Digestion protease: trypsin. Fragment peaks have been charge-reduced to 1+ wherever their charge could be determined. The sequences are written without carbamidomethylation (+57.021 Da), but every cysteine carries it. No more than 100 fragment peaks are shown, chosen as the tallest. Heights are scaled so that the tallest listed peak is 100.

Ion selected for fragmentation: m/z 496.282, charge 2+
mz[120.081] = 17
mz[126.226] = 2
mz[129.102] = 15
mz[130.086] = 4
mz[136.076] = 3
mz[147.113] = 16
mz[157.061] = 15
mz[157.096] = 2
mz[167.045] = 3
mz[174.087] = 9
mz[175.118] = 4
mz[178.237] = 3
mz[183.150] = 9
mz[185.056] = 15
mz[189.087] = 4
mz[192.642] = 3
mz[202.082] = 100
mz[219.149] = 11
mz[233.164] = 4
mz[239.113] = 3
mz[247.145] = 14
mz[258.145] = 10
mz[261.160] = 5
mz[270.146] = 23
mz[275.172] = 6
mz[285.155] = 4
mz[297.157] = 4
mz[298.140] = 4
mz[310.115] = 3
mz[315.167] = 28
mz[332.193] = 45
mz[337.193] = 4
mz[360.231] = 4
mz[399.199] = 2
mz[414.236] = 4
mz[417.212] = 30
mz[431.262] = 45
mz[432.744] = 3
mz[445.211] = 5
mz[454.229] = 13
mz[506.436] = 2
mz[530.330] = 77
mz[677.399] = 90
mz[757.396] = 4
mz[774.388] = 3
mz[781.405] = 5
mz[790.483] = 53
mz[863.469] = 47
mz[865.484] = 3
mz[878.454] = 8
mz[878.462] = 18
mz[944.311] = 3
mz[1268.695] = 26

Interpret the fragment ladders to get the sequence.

Charge 2+ and m/z 496.282 put the neutral mass of the precursor at 990.549 Da.

y series | from C-terminus | start H2O + H+ (19.018):
y1 147.113: +128.095 = K
y2 275.172: +128.059 = Q
y3 332.193: +57.021 = G
y4 431.262: +99.069 = V
y5 530.330: +99.068 = V
y6 677.399: +147.069 = F
y7 790.483: +113.084 = L/I
From the final y ion to the whole peptide (MH+): 201.07 = tentatively N + S, order unknown

For the b series, read from the N-terminus and start from a proton (1.007):
b2 202.082: +201.075 = tentatively N + S, order unknown
b3 315.167: +113.085 = L/I

That gives (201.075 Da)LFVVGQK; these steps do not settle the rest. L = Leu or Ile.

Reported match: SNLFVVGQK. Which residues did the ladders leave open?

201.075 = SN (calculated 201.075)
The peptide's calculated mass is 990.550 Da.

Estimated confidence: near certain
Identified fragments:
m/z 120.081: immonium F
m/z 129.102: y1-H2O
m/z 130.086: y1-NH3
m/z 147.113: y1
m/z 157.096: int(VG)
m/z 174.087: a2
m/z 185.056: b2-NH3
m/z 202.082: b2
m/z 219.149: int(FV-CO)
m/z 233.164: int(LF-CO)
m/z 247.145: int(FV)
m/z 258.145: y2-NH3
m/z 261.160: int(LF)
m/z 275.172: y2
m/z 285.155: int(VGQ)
m/z 297.157: b3-H2O
m/z 298.140: b3-NH3
m/z 315.167: b3
m/z 332.193: y3
m/z 360.231: int(LFV)
m/z 414.236: y4-NH3
m/z 431.262: y4
m/z 445.211: b4-NH3
m/z 530.330: y5
m/z 677.399: y6
m/z 790.483: y7